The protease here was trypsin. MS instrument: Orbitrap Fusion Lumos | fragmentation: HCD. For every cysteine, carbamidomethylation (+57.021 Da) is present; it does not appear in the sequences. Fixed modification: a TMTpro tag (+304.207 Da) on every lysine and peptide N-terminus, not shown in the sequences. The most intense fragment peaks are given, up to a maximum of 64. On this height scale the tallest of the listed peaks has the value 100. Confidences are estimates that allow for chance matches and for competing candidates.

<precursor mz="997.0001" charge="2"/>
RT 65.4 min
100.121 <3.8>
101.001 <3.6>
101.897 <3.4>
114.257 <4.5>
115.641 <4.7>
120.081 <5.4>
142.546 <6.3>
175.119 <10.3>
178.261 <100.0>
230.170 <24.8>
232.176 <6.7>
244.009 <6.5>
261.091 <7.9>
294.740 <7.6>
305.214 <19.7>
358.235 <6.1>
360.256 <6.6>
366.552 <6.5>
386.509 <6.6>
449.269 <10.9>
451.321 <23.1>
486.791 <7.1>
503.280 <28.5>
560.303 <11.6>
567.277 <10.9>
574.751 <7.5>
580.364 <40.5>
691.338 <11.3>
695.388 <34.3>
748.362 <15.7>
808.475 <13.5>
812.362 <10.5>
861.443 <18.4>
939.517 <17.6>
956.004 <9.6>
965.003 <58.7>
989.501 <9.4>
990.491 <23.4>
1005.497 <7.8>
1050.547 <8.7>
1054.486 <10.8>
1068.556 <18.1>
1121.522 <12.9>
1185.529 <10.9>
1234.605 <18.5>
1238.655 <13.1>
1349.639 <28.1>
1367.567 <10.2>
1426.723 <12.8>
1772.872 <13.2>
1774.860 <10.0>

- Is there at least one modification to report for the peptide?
  Yep: oxidation on M1.

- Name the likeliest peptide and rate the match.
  {"M[Oxidation]DGMGIEMIDEK": "99%"}

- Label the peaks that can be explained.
    965.003 precursor-CH4SO++
  580.364 y2
  695.388 y3
  503.280 b2-CH4SO
  1349.639 b10-CH4SO
  990.491 b7-CH4SO
  451.321 y1
  305.214 intact tag
  861.443 b6-CH4SO
  1068.556 y6
  939.517 y5
  748.362 b5-CH4SO
  808.475 y4
  1238.655 y8
  1426.723 y10
  560.303 b3-CH4SO
  691.338 b4-CH4SO
  1185.529 b8
  567.277 b2
  1054.486 b7
  812.362 b5
  1050.547 y6-H2O

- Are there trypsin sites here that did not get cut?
  Zero.

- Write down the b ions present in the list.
  b2, b5, b7 and b8.

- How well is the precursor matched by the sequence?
  By calculation the m/z is 997.0004, which means an error of -0.3 ppm.

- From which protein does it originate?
  Laminin subunit alpha-2 (Lama2, Q60675), residues 2981 to 2992.